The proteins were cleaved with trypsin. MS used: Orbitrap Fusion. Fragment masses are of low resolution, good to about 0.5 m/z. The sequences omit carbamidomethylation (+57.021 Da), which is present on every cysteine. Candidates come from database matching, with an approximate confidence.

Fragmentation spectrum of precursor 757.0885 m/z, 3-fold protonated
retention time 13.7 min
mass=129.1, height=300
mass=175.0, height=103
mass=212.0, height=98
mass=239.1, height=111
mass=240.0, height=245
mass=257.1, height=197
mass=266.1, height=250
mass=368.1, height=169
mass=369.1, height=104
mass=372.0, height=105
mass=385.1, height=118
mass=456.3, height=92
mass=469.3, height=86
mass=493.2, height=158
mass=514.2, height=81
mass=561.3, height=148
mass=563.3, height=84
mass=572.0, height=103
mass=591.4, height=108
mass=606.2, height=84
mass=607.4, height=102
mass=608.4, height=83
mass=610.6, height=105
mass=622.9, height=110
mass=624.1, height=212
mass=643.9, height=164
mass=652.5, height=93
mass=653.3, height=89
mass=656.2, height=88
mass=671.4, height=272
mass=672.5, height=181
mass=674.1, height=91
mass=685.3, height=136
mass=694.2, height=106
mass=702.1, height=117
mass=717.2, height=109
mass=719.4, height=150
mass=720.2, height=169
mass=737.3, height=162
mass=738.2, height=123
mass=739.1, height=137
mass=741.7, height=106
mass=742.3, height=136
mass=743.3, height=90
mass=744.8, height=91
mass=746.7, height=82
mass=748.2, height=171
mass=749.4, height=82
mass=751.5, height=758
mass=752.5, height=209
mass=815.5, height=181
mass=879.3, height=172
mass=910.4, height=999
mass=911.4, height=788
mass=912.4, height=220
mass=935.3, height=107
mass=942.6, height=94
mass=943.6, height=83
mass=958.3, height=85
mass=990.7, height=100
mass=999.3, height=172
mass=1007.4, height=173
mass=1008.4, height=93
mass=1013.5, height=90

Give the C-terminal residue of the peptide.
It is arginine (R).

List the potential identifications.
QQQQQILVQHKPAPTLQQR - 99%

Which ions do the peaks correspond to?
129.1 b2++; 175.0 y1; 239.1 b2-H2O; 257.1 b2; 385.1 b3; 652.5 y11++; 702.1 y12++; 737.3 b6-NH3; 742.3 y6; 879.3 y15++; 910.4 y8; 1007.4 y17++